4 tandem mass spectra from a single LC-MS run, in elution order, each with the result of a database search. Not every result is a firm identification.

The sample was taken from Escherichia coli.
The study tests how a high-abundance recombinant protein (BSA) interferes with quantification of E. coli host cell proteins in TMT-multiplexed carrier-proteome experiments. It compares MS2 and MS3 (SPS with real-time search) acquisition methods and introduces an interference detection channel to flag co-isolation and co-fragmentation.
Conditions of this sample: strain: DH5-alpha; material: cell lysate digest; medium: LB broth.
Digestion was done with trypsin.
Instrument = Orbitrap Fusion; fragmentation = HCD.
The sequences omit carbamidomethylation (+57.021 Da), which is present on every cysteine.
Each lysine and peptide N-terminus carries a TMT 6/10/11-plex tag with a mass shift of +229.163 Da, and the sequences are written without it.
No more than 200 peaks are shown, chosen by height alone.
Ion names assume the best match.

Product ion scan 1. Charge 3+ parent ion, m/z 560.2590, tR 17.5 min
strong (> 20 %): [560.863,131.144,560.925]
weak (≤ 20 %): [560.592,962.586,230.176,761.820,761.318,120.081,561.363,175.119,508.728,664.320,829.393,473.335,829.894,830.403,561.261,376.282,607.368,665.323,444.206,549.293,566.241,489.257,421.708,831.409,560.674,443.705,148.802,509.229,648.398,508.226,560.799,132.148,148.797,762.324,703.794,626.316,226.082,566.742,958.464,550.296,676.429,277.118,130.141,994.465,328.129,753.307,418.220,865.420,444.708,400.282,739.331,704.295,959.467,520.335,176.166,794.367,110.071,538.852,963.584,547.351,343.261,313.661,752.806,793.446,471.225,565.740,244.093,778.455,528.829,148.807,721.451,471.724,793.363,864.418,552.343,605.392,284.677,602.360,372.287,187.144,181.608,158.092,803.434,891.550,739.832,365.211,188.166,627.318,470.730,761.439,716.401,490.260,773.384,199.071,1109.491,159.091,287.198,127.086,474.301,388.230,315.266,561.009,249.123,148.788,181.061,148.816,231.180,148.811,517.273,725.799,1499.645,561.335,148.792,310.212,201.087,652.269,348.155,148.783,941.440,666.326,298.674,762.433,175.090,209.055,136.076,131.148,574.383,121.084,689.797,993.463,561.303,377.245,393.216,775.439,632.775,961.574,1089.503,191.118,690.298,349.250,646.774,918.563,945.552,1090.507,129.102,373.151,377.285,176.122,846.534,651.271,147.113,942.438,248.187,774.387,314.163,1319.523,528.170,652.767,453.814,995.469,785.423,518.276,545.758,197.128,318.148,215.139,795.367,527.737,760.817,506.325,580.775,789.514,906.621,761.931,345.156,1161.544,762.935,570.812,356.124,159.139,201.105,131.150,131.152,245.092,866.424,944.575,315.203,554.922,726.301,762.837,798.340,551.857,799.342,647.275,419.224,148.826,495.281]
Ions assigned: imm F 120.081; imm F+i 121.084; reporter 130.141; reporter 131.144; reporter 131.148; reporter 131.150; y1-NH3 158.092; y1 175.119; y1+i 176.122; y3 388.230; y7(2+) 443.705; y8(2+) 508.226; y4 517.273; y4+i 518.276; y9(2+) 565.740; y5-NH3 651.271; b4 664.320; b4+i 665.323; b4+2i 666.326; b5 793.363; y6-NH3 798.340; y6-NH3+i 799.342
Ranking:
1. FGDDEAFEENVR, carrying a sodium ion in place of a proton (+21.982 Da) at an undetermined site | 55%

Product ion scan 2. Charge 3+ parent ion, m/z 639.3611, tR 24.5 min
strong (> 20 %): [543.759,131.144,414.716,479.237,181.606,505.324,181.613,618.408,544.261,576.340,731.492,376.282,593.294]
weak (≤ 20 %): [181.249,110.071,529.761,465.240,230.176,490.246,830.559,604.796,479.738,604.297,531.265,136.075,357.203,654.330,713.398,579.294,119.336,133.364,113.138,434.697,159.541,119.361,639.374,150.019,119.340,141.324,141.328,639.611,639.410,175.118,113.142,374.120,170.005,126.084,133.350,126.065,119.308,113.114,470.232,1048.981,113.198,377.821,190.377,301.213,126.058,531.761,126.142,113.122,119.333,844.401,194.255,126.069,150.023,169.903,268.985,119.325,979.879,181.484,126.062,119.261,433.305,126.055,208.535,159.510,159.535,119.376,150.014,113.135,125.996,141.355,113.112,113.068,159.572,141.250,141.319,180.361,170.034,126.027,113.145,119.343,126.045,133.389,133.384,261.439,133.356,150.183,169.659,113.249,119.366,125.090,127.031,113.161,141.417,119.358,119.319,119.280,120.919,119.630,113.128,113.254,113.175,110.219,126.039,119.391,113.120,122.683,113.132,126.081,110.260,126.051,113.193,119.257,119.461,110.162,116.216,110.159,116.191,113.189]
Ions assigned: imm H 110.071; reporter 131.144; b1 301.213; b4(2+) 357.203; internal DEE 374.120; y1 376.282; b5(2+) 414.716; b6-H2O(2+) 470.232; b6(2+) 479.237; b6(2+)+i 479.738; y2 505.324; b7(2+) 543.759; b7(2+)+i 544.261; b3 576.340; b8(2+) 593.294; y3 618.408; b4 713.398; y4 731.492; y5 830.559
Ranking:
1. AFQHDEEVLIEK | 99%

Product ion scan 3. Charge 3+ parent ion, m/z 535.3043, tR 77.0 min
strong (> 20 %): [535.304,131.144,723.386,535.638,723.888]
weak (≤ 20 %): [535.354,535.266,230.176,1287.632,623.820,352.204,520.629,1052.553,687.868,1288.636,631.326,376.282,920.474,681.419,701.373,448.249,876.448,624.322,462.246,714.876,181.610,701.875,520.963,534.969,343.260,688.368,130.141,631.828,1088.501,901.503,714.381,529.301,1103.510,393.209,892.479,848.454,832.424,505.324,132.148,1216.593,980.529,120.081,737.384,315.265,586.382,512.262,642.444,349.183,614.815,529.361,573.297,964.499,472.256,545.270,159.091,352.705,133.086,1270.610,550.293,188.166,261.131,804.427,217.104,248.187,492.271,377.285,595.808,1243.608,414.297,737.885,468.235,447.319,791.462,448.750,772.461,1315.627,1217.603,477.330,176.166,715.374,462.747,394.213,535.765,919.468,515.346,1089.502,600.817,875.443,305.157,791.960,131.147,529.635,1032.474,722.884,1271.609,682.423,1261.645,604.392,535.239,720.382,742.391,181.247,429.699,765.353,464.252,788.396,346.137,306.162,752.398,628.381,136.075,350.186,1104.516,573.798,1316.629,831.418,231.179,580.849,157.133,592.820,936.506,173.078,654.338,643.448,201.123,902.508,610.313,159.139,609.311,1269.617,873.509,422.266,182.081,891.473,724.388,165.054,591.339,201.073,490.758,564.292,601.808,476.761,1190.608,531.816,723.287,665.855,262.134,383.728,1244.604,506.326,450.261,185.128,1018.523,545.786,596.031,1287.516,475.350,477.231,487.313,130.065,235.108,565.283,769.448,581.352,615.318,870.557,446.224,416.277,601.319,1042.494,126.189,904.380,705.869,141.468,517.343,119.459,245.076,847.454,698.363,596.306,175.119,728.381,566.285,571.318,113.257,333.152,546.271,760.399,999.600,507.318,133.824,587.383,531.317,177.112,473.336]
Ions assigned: imm F 120.081; reporter 130.141; reporter 131.144; reporter 131.147; reporter+i 132.148; imm W 159.091; a1 315.265; b1 343.260; y1 376.282; y1+i 377.285; b2 414.297; y2 477.330; b3 515.346; parent-H2O(3+) 529.301; parent-H2O(3+)+i 529.635; parent(3+) 535.304; parent(3+)+i 535.638; y7(2+) 545.270; b4 586.382; b4+i 587.383; y8(2+) 595.808; y8(2+)+i 596.306; y9(2+) 631.326; y9(2+)+i 631.828; y4 681.419; y4+i 682.423; b5 772.461; y5 832.424; b7 980.529; y6 1018.523; y8 1190.608; y9-H2O 1243.608; y9-H2O+i 1244.604; y9 1261.645
Ranking:
1. LATAWEGFTK with a sodium ion in place of a proton (+21.982 Da); the site is not settled | 40%

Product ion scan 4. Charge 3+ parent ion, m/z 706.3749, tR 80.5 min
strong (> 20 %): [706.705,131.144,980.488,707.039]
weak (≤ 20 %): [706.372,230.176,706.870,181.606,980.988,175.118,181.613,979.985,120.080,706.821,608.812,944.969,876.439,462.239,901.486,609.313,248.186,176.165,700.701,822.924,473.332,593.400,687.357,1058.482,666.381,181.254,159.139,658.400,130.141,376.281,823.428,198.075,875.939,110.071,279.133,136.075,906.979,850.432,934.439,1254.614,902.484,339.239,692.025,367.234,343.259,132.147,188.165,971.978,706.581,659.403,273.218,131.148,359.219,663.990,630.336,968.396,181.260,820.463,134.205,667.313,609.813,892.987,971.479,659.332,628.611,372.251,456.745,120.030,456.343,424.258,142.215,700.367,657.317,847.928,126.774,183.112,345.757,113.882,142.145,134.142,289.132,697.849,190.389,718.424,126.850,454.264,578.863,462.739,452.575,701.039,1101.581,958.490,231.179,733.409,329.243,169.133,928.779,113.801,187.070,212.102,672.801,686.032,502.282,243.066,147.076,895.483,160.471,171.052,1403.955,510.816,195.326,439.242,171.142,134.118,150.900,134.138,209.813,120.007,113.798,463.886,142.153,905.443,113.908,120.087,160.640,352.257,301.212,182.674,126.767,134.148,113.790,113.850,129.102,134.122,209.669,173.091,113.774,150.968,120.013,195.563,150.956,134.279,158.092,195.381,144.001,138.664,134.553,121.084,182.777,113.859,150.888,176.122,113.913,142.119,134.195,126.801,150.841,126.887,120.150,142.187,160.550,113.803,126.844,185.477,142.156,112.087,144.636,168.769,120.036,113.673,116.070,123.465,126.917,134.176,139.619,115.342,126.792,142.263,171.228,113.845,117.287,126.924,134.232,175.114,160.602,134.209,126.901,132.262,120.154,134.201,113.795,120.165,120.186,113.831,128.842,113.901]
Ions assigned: imm H 110.071; imm R-NH3 112.087; reporter 130.141; reporter 131.144; reporter 131.148; reporter+i 132.147; y1-NH3 158.092; y1 175.118; y1+i 176.122; y2-NH3 289.132; a1 339.239; b1 367.234; b6-H2O(2+) 439.242; b9(2+) 608.812; b9(2+)+i 609.313; b9(2+)+2i 609.813; y6 630.336; b10(2+) 659.332; b4 666.381; y7 687.357; parent-H2O(3+) 700.367; parent-NH3(3+) 700.701; parent-NH3(3+)+i 701.039; parent(3+) 706.372; y17(2+) 875.939; b6 895.483; y9 901.486; y9+i 902.484
Ranking:
1. HGLEQTIADTLGPGGIMR and a sodium ion in place of a proton (+21.982 Da), position not fixed by the fragments | 90%